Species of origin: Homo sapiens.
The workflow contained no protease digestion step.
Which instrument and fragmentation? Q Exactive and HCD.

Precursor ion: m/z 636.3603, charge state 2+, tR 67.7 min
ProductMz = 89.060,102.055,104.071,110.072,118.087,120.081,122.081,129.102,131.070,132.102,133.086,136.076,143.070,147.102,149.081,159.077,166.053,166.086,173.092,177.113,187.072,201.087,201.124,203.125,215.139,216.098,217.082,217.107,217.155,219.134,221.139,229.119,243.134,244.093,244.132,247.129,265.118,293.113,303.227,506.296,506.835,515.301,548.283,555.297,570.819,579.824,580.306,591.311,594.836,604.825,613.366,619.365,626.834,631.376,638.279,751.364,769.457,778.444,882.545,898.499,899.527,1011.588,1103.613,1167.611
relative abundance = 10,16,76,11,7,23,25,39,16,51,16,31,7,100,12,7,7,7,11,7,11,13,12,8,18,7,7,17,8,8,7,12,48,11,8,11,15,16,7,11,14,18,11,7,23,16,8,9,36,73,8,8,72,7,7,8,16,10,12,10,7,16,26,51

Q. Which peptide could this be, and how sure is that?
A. IEIREKLEEL
Estimated confidence: 90%

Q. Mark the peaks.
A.
mz,ion
132.102,y1
243.134,b2
570.819,b9++
515.301,y8++
215.139,a2
1011.588,b8
769.457,b6
102.055,imm E
579.824,y9++
882.545,b7
506.296,b8++
898.499,y7-H2O
631.376,y5

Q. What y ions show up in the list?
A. y1, y5, y8 and y9.

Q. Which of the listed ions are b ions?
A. b2, b6, b7, b8 and b9.

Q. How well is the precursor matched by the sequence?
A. The error is -5.7 ppm relative to the theoretical m/z of 636.3639.